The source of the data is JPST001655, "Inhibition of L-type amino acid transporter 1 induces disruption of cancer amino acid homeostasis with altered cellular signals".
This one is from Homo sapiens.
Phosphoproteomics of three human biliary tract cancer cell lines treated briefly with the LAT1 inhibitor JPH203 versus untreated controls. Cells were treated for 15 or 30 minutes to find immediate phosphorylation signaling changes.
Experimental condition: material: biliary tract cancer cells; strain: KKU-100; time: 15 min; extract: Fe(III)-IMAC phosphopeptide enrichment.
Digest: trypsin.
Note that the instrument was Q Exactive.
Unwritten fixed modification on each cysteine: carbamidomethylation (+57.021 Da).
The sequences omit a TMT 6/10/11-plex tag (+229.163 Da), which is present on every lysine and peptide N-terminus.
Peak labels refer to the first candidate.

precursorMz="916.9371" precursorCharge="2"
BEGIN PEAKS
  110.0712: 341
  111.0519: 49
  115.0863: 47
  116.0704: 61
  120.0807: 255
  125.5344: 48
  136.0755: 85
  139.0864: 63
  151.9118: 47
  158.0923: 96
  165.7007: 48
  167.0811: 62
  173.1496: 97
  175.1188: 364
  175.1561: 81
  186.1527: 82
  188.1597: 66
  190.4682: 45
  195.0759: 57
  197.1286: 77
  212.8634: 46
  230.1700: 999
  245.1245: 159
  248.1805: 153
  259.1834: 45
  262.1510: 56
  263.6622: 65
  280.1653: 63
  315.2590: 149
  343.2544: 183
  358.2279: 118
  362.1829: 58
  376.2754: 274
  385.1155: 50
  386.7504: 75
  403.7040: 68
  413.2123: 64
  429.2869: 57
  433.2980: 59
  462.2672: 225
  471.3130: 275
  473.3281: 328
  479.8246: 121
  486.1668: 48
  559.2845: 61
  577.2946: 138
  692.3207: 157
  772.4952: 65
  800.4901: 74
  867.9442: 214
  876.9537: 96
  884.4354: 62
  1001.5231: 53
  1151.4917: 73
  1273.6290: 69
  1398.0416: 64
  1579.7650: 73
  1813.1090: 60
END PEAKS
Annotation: y1 (175.1188), y2 (262.1510), y4 (462.2672), y5 (577.2946), y6 (692.3207), b1 (343.2544), b2 (471.3130), y1-NH3 (158.0923), y2-NH3 (245.1245), y5-H2O (559.2845), y10-H3PO4 (1151.4917), b5-H3PO4 (800.4901), b9-H3PO4 (1273.6290), a1 (315.2590), precursor-H3PO4++ (867.9442), immonium F (120.0807), tag ion (230.1700)
Sequence: LQLS[Phospho]FQDDDSISR (99%)
Modified residues: phosphorylation on S4
Chemical formula: C72[13C]4H123N19[15N]O30P
Mass error: +2.2 ppm
Backbone bonds with an ion: 7 of 12
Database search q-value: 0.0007
Taxon: Homo sapiens
Order not fixed by the main ion series: L3-D7, S10-I11